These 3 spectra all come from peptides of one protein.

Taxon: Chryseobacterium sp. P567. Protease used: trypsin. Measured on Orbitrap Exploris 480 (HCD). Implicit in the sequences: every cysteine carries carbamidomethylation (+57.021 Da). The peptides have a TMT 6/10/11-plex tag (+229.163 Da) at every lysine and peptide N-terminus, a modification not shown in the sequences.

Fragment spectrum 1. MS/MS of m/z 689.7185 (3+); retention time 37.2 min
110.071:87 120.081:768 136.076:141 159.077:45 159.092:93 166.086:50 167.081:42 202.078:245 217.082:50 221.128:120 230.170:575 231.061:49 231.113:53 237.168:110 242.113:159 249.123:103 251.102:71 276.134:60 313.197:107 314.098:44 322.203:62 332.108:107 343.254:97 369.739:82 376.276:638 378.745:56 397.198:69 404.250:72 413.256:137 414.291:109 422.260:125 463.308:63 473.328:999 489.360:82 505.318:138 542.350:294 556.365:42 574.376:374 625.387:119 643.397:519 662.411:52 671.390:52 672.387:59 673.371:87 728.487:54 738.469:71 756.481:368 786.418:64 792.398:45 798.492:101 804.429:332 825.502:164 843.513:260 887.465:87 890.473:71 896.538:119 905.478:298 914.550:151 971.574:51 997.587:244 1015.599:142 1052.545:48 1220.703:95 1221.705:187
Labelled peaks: 376.276 y1, 473.328 y2, 237.168 y2++, 574.376 y3, 804.429 y5, 905.478 y6, 1052.545 y7, 343.254 b1, 414.291 b2, 542.350 b3, 643.397 b4, 756.481 b5, 843.513 b6, 914.550 b7, 1015.599 b8, 556.365 y3-H2O, 671.390 y4-H2O, 786.418 y5-H2O, 887.465 y6-H2O, 625.387 b4-H2O, 738.469 b5-H2O, 825.502 b6-H2O, 896.538 b7-H2O, 997.587 b8-H2O, 728.487 a5, 159.077 internal-SA, 217.082 internal-TN[Deamidated], 221.128 internal-TF-CO, 231.061 internal-N[Deamidated]D, 231.113 internal-TF-H2O, 249.123 internal-TF, 314.098 internal-TN[Deamidated]D-H2O, 332.108 internal-TN[Deamidated]D, 120.081 immonium F, 230.170 cleaved tag
Rank 1: LAQTLSATFTN[Deamidated]DTPK
Confidence in the match: very strong

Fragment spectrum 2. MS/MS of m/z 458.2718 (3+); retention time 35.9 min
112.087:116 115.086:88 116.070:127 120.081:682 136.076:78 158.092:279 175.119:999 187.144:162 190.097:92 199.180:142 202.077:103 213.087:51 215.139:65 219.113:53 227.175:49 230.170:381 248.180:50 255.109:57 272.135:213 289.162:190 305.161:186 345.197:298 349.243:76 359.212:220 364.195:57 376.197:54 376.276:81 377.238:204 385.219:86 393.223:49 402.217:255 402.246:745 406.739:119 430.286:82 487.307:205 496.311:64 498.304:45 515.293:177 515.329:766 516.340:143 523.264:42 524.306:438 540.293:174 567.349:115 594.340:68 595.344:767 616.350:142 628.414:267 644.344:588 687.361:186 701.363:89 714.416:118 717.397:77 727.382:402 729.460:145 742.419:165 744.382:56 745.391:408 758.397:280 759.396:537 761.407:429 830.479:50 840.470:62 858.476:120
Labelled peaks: 175.119 y1, 289.162 y2, 402.246 y3, 515.329 y4, 628.414 y5, 729.460 y6, 345.197 b1, 402.217 b2, 644.344 b4, 745.391 b5, 858.476 b6, 158.092 y1-NH3, 272.135 y2-NH3, 385.219 y3-NH3, 498.304 y4-NH3, 727.382 b5-H2O, 840.470 b6-H2O, 487.307 a3, 616.350 a4, 717.397 a5, 830.479 a6, 187.144 internal-TL-CO, 199.180 internal-LI-CO, 215.139 internal-TL, 227.175 internal-LI, 112.087 immonium R-NH3, 230.170 cleaved tag
Rank 1: N[Deamidated]GLETLIINR
Confidence in the match: very strong

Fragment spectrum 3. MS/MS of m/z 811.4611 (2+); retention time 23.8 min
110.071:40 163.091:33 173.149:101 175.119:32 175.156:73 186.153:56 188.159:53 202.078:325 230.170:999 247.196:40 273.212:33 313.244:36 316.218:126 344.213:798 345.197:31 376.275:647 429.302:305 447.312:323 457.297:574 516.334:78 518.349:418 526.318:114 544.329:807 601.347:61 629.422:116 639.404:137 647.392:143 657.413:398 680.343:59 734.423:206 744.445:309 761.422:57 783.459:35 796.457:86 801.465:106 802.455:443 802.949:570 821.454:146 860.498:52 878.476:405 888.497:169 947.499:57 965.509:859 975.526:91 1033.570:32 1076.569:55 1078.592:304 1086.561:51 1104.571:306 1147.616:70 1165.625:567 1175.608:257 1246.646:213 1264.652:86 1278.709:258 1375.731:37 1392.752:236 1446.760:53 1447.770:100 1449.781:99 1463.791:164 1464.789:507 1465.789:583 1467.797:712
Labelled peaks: 376.275 y1, 447.312 y2, 518.349 y3, 647.392 y4, 734.423 y5, 821.454 y6, 878.476 y7, 965.509 y8, 1078.592 y9, 1165.625 y10, 1278.709 y11, 344.213 b1, 457.297 b2, 544.329 b3, 657.413 b4, 744.445 b5, 801.465 b6, 888.497 b7, 975.526 b8, 1104.571 b9, 1175.608 b10, 1246.646 b11, 947.499 y8-H2O, 1147.616 y10-H2O, 526.318 b3-H2O, 639.404 b4-H2O, 783.459 b6-H2O, 1086.561 b9-H2O, 316.218 a1, 429.302 a2, 516.334 a3, 629.422 a4, 860.498 a7, 802.455 precursor-H2O++, 802.949 precursor-NH3++, 230.170 cleaved tag
Rank 1: NLSISGSSEAAK
Confidence in the match: very strong

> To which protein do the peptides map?
SusC/RagA family TonB-linked outer membrane protein (EU348_03050, A0A411DIJ2, Chryseobacterium indologenes).

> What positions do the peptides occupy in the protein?
NLSISGSSEAAK (227-238), LAQTLSATFTNDTPK (276-290), NGLETLIINR (454-463).

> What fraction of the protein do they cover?
In residues: 37 of 949, or 4%.